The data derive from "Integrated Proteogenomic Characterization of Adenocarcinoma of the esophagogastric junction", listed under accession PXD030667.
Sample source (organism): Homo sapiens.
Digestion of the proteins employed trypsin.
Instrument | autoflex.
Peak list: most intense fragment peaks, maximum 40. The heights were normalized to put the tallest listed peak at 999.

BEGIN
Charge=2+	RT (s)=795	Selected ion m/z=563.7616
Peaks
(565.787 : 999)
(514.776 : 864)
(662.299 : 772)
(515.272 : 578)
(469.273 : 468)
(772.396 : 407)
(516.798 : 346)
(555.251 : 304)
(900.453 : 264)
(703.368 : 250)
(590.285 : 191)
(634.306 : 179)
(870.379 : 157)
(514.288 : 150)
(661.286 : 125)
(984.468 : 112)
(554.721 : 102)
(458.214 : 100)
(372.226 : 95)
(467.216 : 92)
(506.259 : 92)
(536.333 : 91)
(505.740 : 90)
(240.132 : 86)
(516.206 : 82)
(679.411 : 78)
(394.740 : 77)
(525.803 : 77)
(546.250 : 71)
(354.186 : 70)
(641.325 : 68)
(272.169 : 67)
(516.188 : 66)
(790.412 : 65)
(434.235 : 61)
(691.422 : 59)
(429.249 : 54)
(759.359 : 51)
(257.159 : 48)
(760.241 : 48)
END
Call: KQS(+79.97)LSDVNR (0.99)
Modified residues: phosphorylation on S3
Theoretical neutral mass: 1125.5180 Da
Backbone bonds with an ion: 3 of 8
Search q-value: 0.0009
Protein match: Poly(A) polymerase gamma (PAPOLG, Q9BWT3)
Species: Homo sapiens
Fragment matches:
y5	590.285
y6 +L	703.368
y7 +S(+79.97)	870.379
b2 +KQ	257.159
y7-H3PO4	772.396
y8-H3PO4	900.453
b2-NH3	240.132
b6-H3PO4	641.325
p-H3PO4^2	514.776
p-NH3^2	555.251